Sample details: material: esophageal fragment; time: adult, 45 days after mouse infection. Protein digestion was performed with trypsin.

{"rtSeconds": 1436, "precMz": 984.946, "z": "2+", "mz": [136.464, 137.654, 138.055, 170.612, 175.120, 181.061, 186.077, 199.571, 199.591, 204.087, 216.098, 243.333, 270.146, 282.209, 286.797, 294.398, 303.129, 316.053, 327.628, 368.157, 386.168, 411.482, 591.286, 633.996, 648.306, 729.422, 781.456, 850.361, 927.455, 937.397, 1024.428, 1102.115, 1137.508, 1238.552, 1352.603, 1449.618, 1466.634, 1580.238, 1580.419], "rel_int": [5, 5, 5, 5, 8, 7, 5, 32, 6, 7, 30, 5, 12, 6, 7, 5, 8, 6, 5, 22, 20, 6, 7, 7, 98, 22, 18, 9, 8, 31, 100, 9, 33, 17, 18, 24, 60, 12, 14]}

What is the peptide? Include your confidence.
#1 SQSTVNNTLSSSN[+0.9840]GGSGSQR | high

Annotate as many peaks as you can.
175.120 y1, 216.098 b2, 303.129 b3, 386.168 b4-H2O, 591.286 y6, 648.306 y7, 850.361 y9, 927.455 b9-H2O, 937.397 y10, 1024.428 y11, 1137.508 y12, 1238.552 y13, 1352.603 y14, 1449.618 y15-NH3, 1466.634 y15

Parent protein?
Microtubule-associated protein (A0A3Q0KRD3), residues 171 to 190.

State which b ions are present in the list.
b2 and b3.

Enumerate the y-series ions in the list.
y1, y6, y7, y9, y10, y11, y12, y13, y14 and y15.

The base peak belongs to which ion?
At m/z 1024.428: y11, corresponding to the last 11 residues (SSSNGGSGSQR), charge 1+.